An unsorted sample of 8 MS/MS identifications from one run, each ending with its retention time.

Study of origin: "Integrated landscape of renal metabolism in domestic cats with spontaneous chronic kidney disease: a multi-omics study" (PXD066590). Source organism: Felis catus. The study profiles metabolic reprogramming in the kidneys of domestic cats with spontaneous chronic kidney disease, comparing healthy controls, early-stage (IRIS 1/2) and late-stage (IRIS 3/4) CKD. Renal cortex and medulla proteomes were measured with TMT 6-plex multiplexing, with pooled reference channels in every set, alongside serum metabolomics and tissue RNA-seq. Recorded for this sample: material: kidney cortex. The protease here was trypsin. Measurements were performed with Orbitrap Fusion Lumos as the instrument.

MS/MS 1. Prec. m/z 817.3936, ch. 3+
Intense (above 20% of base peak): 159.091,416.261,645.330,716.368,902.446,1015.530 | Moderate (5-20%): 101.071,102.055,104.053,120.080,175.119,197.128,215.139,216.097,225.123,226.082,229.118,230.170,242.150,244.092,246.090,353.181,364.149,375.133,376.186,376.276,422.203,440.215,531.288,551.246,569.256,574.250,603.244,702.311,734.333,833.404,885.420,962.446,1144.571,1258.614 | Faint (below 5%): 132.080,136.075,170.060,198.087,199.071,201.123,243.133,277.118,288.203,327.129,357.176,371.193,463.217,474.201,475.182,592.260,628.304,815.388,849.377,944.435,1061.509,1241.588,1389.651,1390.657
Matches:
1. ELQSEFVEVMNEIWANDQIR [very strong]
Peak annotations: y7+ at 902.446, y6+ at 716.368, y5+ at 645.330, imm W at 159.091, y8+ at 1015.530, y3+ at 416.261, y1+ at 175.119, b3-H2O+ at 353.181, a2+ at 215.139, internal NE at 244.092, y10+ at 1258.614, imm F at 120.080, internal MN at 246.090, imm Q at 101.071, y7-NH3+ at 885.420, imm M at 104.053, y4+ at 531.288, internal VE at 229.118, b5-H2O+ at 569.256, internal MNE at 375.133, y9+ at 1144.571, b2-H2O+ at 225.123, internal EFV at 376.186, b8+ at 962.446, a1+ at 102.055, internal SEF at 364.149, b6+ at 734.333, internal NE-H2O at 226.082, internal QS at 216.097, internal LQ at 242.150, b4-H2O+ at 440.215, b7+ at 833.404, b3+ at 371.193, b2+ at 243.133, internal QS-H2O at 198.087, b7-H2O+ at 815.388, y11+ M+1 at 1390.657, y2+ at 288.203, y11+ at 1389.651, internal VE-CO at 201.123, y5-NH3+ at 628.304, internal NEI at 357.176, internal EVMN at 474.201, b9+ at 1061.509, b8-H2O+ at 944.435, internal EF at 277.118, internal SEFV at 463.217, y10-NH3+ at 1241.588
Recorded at 164.5 min

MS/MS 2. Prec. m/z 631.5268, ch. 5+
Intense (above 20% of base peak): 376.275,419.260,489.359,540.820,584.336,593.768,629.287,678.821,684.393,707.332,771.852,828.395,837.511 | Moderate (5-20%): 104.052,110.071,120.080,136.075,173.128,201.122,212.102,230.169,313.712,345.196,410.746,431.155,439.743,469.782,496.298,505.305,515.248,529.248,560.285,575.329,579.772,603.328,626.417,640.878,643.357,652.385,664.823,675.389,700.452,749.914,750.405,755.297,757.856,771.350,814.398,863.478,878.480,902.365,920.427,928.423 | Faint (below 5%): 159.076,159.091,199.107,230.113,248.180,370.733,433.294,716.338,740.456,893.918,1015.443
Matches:
1. [TMT6plex]-N[Deamidated]GANEGFHEAVGEIMSLSAATPNHLK[TMT6plex] [very strong]
Peak annotations: b13++ at 771.852, b10++ at 629.287, y9++ at 584.336, b9++ at 593.768, y5+ at 837.511, b14++ at 828.395, y5++ at 419.260, b11++ at 678.821, y1+ at 376.275, y8++ at 540.820, b12++ at 707.332, y2+ at 489.359, y11++ at 684.393, b1+ at 345.196, b8++ at 529.248, cleaved tag at 230.169, y6++ at 469.782, b7+ at 920.427, b16-H2O++ at 928.423, imm M at 104.052, imm F at 120.080, imm H at 110.071, y10++ at 640.878, y5-NH3++ at 410.746, internal SL-CO at 173.128, y3+ at 626.417, internal SL at 201.122, y11-H2O++ at 675.389, y12++ at 749.914, y7++ at 505.305, y9-H2O++ at 575.329, y3++ at 313.712, internal PN at 212.102, y7-H2O++ at 496.298, internal TP at 199.107, b5+ at 716.338, internal SA at 159.076, y4+ at 740.456, internal SAA at 230.113, b15++ at 893.918, y4++ at 370.733
Recorded at 143.6 min

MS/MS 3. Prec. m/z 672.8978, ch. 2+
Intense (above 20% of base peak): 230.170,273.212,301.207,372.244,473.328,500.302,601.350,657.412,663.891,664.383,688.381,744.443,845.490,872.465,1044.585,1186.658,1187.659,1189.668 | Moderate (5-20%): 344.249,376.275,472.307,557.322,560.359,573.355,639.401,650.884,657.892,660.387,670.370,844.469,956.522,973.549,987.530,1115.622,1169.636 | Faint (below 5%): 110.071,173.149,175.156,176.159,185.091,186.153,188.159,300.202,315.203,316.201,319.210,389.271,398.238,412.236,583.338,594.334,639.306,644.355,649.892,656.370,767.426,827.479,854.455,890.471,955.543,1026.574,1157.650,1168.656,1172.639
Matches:
1. [TMT6plex]-AAQTSPSPK[TMT6plex] [very strong]
Peak annotations: y2+ at 473.328, y4+ at 657.412, cleaved tag at 230.170, b5+ at 688.381, b3+ at 500.302, y5+ at 744.443, b1+ at 301.207, b2+ at 372.244, y8+ at 1044.585, y6+ at 845.490, b4+ at 601.350, b7+ at 872.465, parent-H2O++ at 663.891, a1+ at 273.212, parent-NH3++ at 664.383, y7+ at 973.549, b5-H2O+ at 670.370, a2+ at 344.249, a5+ at 660.387, y3+ at 560.359, a3+ at 472.307, a7+ at 844.469, a4+ at 573.355, y1+ at 376.275, y7-NH3+ at 956.522, y4-H2O+ at 639.401, b4-H2O+ at 583.338, b6-H2O+ at 767.426, y7-H2O+ at 955.543, b7-H2O+ at 854.455, internal SP at 185.091, y6-H2O+ at 827.479, y8-H2O+ at 1026.574
Recorded at 23.1 min

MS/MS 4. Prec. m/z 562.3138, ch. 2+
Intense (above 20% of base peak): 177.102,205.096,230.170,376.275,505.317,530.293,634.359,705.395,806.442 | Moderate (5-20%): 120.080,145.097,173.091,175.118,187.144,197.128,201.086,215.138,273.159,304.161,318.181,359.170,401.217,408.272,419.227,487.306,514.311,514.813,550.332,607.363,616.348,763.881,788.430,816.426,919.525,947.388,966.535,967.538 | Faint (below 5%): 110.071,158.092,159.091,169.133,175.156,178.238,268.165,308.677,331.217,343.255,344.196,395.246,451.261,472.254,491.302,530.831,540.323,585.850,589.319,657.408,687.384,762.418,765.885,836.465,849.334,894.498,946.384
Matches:
1. GFLTAEEK[TMT6plex] [very strong]
Peak annotations: y4+ at 705.395, y3+ at 634.359, y1+ at 376.275, y5+ at 806.442, y2+ at 505.317, cleaved tag at 230.170, a2+ at 177.102, b2+ at 205.096, imm F at 120.080, internal LT at 215.138, y3-H2O+ at 616.348, b3+ at 318.181, internal TA at 173.091, y6+ at 919.525, b4-H2O+ at 401.217, internal TA-CO at 145.097, internal LT-H2O at 197.128, b4+ at 419.227, y5-H2O+ at 788.430, y2-H2O+ at 487.306, internal LT-CO at 187.144, internal AE at 201.086, y4-H2O+ at 687.384, b5-H2O+ at 472.254, y6-H2O++ at 451.261, y4-H2O++ at 344.196
Recorded at 43.9 min

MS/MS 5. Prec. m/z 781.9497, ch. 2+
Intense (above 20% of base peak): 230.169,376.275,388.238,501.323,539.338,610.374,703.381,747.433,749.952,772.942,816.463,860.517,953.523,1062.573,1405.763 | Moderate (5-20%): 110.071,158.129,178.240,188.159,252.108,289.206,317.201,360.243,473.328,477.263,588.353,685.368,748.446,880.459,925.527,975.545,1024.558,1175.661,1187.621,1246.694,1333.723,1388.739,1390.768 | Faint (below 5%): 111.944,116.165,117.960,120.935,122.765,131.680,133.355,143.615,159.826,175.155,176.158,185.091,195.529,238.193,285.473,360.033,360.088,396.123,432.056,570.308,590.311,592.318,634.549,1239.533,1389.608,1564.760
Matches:
1. [TMT6plex]-SALSDLHAYK[TMT6plex] [very strong]
Peak annotations: b5+ at 703.381, cleaved tag at 230.169, y3+ at 610.374, y2+ at 539.338, y5+ at 860.517, y4+ at 747.433, b6+ at 816.463, y1+ at 376.275, b7+ at 953.523, b2+ at 388.238, b3+ at 501.323, y7+ at 1062.573, parent-H2O++ at 772.942, a7+ at 925.527, b1+ at 317.201, b8+ at 1024.558, imm H at 110.071, a3+ at 473.328, y6+ at 975.545, b4+ at 588.353, a2+ at 360.243, b9+ at 1187.621, y8+ at 1175.661, y9+ at 1246.694, b7++ at 477.263, a1+ at 289.206, b5-H2O+ at 685.368
Recorded at 57.2 min

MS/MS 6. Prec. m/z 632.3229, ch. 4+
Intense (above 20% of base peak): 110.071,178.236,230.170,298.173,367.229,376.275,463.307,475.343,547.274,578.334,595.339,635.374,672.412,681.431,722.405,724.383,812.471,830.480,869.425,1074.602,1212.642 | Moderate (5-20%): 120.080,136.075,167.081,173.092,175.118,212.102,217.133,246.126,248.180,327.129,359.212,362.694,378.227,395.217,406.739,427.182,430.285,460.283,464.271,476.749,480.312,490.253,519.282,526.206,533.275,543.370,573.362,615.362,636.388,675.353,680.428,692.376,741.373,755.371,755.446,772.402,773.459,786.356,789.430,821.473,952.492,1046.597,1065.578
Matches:
1. [TMT6plex]-HLN[Deamidated]EIDLFHC[Carbamidomethyl]IDPNDSK[TMT6plex] [very strong]
Peak annotations: y1+ at 376.275, y2+ at 463.307, cleaved tag at 230.170, imm H at 110.071, b1+ at 367.229, b12++ at 869.425, y3+ at 578.334, b3++ at 298.173, b8+ at 1212.642, b3+ at 595.339, b4+ at 724.383, b6+ at 952.492, b6++ at 476.749, b4++ at 362.694, b2+ at 480.312, imm F at 120.080, b9++ at 675.353, y4+ at 692.376, internal HC[Carbamidomethyl]ID at 526.206, y5-NH3+ at 772.402, b10++ at 755.371, b7+ at 1065.578, y5+ at 789.430, internal DPN at 327.129, internal PN at 212.102, y5++ at 395.217
Recorded at 124.3 min

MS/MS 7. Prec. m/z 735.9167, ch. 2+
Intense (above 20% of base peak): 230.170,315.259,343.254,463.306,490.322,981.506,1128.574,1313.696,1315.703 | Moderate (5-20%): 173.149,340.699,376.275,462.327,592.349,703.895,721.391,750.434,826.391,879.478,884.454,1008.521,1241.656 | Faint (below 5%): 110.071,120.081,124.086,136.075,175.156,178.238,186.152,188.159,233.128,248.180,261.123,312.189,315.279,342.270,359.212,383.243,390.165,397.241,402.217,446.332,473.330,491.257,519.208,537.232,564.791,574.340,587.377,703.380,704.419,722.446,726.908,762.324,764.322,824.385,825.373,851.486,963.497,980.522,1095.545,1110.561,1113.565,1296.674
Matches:
1. [TMT6plex]-LFPYEESK[TMT6plex] [very strong]
Peak annotations: y6+ at 981.506, b1+ at 343.254, cleaved tag at 230.170, b2+ at 490.322, y7+ at 1128.574, a1+ at 315.259, y2+ at 463.306, y1+ at 376.275, a2+ at 462.327, y4+ at 721.391, y3+ at 592.349, y5+ at 884.454, b5+ at 879.478, b6+ at 1008.521, b4+ at 750.434, parent-H2O++ at 726.908, y7++ at 564.791, y6++ at 491.257, y6-H2O+ at 963.497, a5+ at 851.486, internal PYEE at 519.208, imm F at 120.081, b3+ at 587.377, y4-H2O+ at 703.380, internal PY-CO at 233.128, a6+ at 980.522, internal PY at 261.123, imm Y at 136.075, y7-H2O+ at 1110.561, internal PYE at 390.165, a4+ at 722.446, internal FPYE at 537.232, y3-H2O+ at 574.340, b7+ at 1095.545
Recorded at 105.6 min

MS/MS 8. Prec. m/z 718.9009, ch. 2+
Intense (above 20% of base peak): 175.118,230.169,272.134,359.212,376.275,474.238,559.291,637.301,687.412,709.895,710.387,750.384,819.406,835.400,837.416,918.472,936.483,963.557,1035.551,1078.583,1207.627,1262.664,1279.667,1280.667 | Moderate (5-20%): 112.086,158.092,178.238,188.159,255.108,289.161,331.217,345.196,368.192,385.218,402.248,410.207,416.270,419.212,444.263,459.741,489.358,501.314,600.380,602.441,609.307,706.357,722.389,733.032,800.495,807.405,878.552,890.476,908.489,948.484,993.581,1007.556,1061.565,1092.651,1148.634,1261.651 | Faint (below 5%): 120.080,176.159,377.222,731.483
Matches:
1. [TMT6plex]-EDYLSVVLNR [very strong]
Peak annotations: y8+ at 963.557, b2+ at 474.238, b6+ at 936.483, b7+ at 1035.551, b5+ at 837.416, y1+ at 175.118, cleaved tag at 230.169, y9+ at 1078.583, b5-H2O+ at 819.406, b4+ at 750.384, b3+ at 637.301, b6-H2O+ at 918.472, parent-NH3++ at 710.387, y2-NH3+ at 272.134, parent-H2O++ at 709.895, y6+ at 687.412, b1+ at 359.212, y7+ at 800.495, y9-NH3+ at 1061.565, b8+ at 1148.634, y3-NH3+ at 385.218, a1+ at 331.217, a6+ at 908.489, y3+ at 402.248, a4+ at 722.389, y1-NH3+ at 158.092, y2+ at 289.161, a3+ at 609.307, y5+ at 600.380, y4+ at 501.314, a7+ at 1007.556, imm R-NH3 at 112.086
Recorded at 130.7 min